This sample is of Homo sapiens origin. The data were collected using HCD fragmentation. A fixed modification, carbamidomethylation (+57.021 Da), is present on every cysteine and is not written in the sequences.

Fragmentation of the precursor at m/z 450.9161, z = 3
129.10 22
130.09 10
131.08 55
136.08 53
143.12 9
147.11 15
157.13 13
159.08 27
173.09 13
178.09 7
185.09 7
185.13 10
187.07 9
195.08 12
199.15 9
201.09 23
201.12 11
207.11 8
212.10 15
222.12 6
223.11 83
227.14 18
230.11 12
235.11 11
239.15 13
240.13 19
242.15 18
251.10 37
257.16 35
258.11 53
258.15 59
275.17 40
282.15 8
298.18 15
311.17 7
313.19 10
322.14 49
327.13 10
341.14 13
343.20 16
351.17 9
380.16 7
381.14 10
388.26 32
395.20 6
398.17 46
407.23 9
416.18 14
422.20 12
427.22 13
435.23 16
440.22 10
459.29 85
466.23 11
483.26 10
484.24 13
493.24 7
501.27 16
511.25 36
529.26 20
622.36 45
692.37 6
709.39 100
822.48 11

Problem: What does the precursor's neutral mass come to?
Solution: The m/z less the proton mass (1.00728), all multiplied by 3, is 1349.726 Da.

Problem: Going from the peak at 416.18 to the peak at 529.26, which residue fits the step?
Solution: The distance between the peaks is 113.08, which fits the residue mass of leucine or isoleucine (L/I), 113.08.

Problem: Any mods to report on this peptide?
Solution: No, none.

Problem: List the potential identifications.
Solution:
  SAAEGLISYAIQK 99%

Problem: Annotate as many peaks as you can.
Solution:
147.11,y1
275.17,y2
388.26,y3
459.29,y4
622.36,y5
709.39,y6
822.48,y7
159.08,b2
230.11,b3
416.18,b5
529.26,b6
129.10,y1-H2O
130.09,y1-NH3
257.16,y2-H2O
258.15,y2-NH3
692.37,y6-NH3
212.10,b3-H2O
341.14,b4-H2O
398.17,b5-H2O
511.25,b6-H2O
131.08,a2
501.27,a6
157.13,int AI-CO
173.09,int AE-CO
185.13,int AI
187.07,int EG
201.09,int AE
201.12,int IS
207.11,int YA-CO
223.11,int SY-CO
235.11,int YA
242.15,int IQ
251.10,int SY
258.11,int AEG
313.19,int AIQ
322.14,int SYA
435.23,int ISYA
136.08,imm Y

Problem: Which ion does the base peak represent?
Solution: The ion y6 accounts for m/z 709.39: the last 6 residues (SYAIQK), charge 1+.